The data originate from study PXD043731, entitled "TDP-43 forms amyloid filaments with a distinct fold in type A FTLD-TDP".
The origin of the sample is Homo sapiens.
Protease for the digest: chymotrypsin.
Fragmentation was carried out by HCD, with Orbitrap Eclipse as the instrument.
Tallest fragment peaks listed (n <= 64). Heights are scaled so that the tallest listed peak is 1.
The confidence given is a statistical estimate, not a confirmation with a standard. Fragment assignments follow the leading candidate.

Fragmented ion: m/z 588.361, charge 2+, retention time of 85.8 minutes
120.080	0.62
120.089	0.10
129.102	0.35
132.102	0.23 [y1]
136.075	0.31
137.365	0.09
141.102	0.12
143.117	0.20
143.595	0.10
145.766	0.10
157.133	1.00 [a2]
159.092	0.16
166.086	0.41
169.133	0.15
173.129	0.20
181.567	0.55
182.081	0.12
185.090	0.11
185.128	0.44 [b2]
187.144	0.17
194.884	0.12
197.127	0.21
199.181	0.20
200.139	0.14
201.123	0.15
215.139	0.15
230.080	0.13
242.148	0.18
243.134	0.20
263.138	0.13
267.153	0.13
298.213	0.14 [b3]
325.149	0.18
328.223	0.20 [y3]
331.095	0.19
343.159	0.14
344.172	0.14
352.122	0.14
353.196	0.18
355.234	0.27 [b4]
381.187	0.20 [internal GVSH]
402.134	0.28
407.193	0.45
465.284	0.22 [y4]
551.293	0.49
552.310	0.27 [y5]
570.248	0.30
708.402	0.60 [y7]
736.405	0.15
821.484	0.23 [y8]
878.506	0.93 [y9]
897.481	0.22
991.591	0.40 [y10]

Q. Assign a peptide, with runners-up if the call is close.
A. ALIGLGVSHPVL
Match confidence: 0.99

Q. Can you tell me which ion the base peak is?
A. Peak at m/z 157.133, assigned a2: the first 2 residues (AL), charge 1+, minus CO.

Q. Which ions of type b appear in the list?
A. b2, b3 and b4.

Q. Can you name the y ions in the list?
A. y1, y3, y4, y5, y7, y8, y9 and y10.

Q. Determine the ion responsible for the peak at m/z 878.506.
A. m/z 878.506 is y9: the last 9 residues (GLGVSHPVL), charge 1+.